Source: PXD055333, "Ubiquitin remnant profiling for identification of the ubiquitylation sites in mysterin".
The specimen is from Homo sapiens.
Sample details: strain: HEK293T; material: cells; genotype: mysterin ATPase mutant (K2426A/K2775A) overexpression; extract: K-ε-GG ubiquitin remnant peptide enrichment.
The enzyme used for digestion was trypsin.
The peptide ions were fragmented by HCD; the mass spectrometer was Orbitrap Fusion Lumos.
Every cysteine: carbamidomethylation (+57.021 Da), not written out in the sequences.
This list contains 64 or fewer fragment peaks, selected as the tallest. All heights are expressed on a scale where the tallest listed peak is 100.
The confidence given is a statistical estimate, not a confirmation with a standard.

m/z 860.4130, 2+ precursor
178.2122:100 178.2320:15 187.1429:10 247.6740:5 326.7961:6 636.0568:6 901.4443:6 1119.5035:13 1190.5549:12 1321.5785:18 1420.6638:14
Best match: GK(+114.04)VMASMFYEVSTR
ID confidence: high, 90%
Modified residues: a diglycine remnant of ubiquitin on K2; Error: -0.3 ppm; Share of listed intensity explained: 16%; From protein: Multifunctional protein CAD (CAD, P27708); Residues: 1962-1975; Taxon: Homo sapiens; Measured neutral mass: 1718.811 Da; Order not shown by the fragments: G1-K2, V3-M4, A5-M7, F8-R14
Ion assignments: {"1420.6638": "y12", "1190.5549": "y10", "901.4443": "y7"}